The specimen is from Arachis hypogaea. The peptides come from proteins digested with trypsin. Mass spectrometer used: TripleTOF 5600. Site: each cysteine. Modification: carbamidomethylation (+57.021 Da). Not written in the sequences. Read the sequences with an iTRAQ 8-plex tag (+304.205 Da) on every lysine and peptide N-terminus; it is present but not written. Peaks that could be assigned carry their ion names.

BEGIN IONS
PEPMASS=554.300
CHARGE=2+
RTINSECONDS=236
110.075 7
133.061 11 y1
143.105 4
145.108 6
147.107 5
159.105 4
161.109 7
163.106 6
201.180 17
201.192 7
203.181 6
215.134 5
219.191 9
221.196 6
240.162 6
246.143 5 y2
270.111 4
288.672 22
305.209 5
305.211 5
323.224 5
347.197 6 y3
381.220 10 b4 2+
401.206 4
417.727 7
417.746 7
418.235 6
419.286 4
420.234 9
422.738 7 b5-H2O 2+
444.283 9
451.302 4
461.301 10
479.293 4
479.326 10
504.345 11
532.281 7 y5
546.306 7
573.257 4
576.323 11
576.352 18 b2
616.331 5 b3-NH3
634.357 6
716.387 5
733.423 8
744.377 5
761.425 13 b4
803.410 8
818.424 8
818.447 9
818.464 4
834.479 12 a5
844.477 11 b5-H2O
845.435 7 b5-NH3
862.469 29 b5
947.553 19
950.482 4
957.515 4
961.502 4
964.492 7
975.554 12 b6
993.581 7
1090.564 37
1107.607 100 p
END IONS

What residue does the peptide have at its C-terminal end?
N (asparagine).

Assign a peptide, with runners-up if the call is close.
RDGQTLN (prob. 85%); none of these (prob. 15%)

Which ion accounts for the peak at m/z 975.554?
The ion b6 gives the peak at m/z 975.554; it corresponds to the first 6 residues (RDGQTL), charge 1+.